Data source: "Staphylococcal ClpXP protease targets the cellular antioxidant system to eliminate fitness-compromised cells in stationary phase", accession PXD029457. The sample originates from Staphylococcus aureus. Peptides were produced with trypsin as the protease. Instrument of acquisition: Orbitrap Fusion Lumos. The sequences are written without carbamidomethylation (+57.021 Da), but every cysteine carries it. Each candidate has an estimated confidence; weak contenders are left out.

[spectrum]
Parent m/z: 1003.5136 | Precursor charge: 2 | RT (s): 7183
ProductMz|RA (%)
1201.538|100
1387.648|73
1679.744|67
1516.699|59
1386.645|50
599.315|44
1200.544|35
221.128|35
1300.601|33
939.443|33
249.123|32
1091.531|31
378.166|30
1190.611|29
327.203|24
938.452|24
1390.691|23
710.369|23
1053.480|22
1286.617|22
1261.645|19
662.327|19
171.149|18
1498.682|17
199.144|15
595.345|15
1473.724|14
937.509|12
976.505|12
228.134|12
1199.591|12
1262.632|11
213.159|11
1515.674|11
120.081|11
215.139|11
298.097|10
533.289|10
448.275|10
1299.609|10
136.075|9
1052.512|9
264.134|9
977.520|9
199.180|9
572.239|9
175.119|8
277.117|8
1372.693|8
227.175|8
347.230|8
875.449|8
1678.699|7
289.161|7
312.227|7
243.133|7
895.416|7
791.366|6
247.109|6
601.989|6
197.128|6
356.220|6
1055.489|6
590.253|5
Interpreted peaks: 175.119 (y1), 599.315 (y5), 875.449 (y7), 976.505 (y8), 1091.531 (y9), 1190.611 (y10), 1261.645 (y11), 1390.691 (y12), 227.175 (b2), 356.220 (b3), 1372.693 (y12-H2O), 1473.724 (y13-CH4SO), 938.452 (y16-NH3²⁺), 199.180 (a2), 136.075 (immonium Y)
Matches:
* ILELM[Oxidation]EAVDTYIPTPER - confident
PTMs: oxidation on M5
Molecular formula: C89H144N20O30S
Precursor mass error: +2.4 ppm
Explained intensity: 21%
Bond coverage: 10 of 16
Protein match: Elongation factor Tu (tuf, P64028)
Residues: 189-205
Species: Staphylococcus aureus
Neutral mass: 2005.013 Da